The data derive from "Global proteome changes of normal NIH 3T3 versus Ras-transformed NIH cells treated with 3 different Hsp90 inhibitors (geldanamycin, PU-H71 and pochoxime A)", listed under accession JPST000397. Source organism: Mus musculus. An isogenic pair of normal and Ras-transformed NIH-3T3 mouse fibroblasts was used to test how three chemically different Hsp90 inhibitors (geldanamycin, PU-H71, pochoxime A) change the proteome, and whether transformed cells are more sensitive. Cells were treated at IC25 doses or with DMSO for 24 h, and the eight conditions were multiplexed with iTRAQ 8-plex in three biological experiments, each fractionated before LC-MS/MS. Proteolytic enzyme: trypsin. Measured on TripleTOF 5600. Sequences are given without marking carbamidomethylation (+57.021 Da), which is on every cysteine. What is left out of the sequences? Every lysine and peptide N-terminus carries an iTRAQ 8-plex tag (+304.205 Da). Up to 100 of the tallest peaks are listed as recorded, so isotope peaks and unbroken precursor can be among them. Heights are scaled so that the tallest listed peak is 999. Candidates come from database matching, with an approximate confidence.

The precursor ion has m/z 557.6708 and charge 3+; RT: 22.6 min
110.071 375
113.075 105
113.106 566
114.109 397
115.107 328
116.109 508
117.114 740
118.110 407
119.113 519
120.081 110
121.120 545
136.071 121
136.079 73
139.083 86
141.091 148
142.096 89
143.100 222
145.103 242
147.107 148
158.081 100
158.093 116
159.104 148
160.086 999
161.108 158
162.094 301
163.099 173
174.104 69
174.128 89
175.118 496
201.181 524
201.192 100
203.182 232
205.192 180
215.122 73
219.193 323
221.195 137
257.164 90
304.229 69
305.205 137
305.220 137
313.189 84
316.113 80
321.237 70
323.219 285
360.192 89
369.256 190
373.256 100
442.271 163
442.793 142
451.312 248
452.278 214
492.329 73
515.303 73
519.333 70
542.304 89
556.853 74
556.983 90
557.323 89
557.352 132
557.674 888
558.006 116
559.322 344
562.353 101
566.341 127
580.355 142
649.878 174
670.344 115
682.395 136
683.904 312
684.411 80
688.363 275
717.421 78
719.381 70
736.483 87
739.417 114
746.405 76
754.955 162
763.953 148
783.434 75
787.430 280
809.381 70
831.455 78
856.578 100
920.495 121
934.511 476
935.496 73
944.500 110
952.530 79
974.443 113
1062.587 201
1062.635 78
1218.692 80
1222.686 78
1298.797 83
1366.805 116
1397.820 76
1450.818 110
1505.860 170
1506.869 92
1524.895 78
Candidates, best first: {"KFVEGEVVR": "99%"}
Mods: only the fixed ones
Chemical formula: C62[13C]14H127N19[15N]2O20
Calculated mass: 1669.9977 Da
Precursor mass error: -4.2 ppm
Backbone bonds with an ion: 7 of 8
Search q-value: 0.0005
Taxon: Mus musculus
Measured neutral mass: 1669.991 Da
Stretches of unproven order: G5-E6
Explained peaks: tag reporter (113.11), tag reporter (114.11), tag reporter (115.11), tag reporter (116.11), tag reporter (117.11), tag reporter (118.11), tag reporter (119.11), tag reporter (121.12), y1-17 (158.09), y1 (175.12), y2-17 (257.16), internal-EGE (316.11), b1(2+) (369.26), y3 (373.26), b2(2+) (442.79), b3(2+) (492.33), y5-17 (542.30), parent(3+) (557.67), parent(3+) iso1 (558.01), y5 (559.32), b6(2+) (649.88), y6-18 (670.34), y6 (688.36), y7 (787.43), a2 (856.58), y8 (934.51), b7 (1397.82)